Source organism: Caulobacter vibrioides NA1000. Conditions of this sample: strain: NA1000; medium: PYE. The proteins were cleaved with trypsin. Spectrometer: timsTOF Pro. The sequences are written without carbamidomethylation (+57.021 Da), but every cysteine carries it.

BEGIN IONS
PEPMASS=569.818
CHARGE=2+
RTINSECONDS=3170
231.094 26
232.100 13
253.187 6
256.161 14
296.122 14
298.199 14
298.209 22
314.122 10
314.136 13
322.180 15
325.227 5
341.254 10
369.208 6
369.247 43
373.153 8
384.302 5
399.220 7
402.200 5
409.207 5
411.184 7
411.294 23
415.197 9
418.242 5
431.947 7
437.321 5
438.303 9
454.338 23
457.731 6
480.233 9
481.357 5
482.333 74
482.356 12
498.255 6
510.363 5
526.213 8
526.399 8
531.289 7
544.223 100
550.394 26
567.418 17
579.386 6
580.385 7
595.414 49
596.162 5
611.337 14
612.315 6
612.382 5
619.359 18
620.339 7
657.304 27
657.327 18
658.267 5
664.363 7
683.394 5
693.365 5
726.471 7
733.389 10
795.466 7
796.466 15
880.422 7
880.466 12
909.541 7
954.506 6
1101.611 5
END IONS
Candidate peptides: {"ALLLALPSEPD": "near certain"}
Mods: none
Calculated mass: 1137.6281 Da
Intensity explained: 45%
Bond coverage: 6 of 10
Protein match: Aminopeptidase N (pepN, P37893)
Location: 606-616
Protein's organism: Caulobacter vibrioides
Measured neutral mass: 1137.621 Da
Ions assigned: y2 (231.094), y5 (544.223), y6 (657.304), y9 (954.506), b3 (298.209), b4 (411.294), b5 (482.333), b6 (595.414), y5-H2O (526.213), a5 (454.338), a6 (567.418), internal-ALPS (369.208), internal-PSEP (411.184)